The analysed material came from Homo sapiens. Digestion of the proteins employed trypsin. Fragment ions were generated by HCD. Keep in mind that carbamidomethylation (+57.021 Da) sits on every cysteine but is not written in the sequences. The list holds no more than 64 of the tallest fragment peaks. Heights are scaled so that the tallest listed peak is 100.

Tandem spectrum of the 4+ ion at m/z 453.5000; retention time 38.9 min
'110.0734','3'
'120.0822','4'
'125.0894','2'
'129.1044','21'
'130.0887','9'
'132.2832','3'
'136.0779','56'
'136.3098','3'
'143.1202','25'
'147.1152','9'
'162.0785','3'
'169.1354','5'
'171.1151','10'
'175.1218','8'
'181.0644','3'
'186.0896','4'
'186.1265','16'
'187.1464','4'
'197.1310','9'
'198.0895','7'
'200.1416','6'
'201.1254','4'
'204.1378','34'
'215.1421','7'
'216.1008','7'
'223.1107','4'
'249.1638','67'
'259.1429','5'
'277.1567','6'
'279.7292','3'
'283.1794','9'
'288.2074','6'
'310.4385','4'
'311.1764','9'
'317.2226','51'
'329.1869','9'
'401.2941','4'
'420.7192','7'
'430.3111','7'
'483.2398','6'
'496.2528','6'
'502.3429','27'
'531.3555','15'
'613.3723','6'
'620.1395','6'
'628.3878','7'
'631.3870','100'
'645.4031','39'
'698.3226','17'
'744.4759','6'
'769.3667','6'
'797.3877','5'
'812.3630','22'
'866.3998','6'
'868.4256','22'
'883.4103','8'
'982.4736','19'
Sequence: VASSHISDANLANTIIGK [near certain]
Calculated monoisotopic mass: 1809.9585 Da
Cleavages seen: 10 of 17
Assigned peaks: 147.1152 [y1], 204.1378 [y2], 317.2226 [y3], 430.3111 [y4], 531.3555 [y5], 645.4031 [y6], 171.1151 [b2], 797.3877 [b8], 868.4256 [b9], 982.4736 [b10], 129.1044 [y1-H2O], 130.0887 [y1-NH3], 186.1265 [y2-H2O], 143.1202 [a2], 311.1764 [int(NTI-H2O)], 329.1869 [int(NTI)], 110.0734 [Imm-H]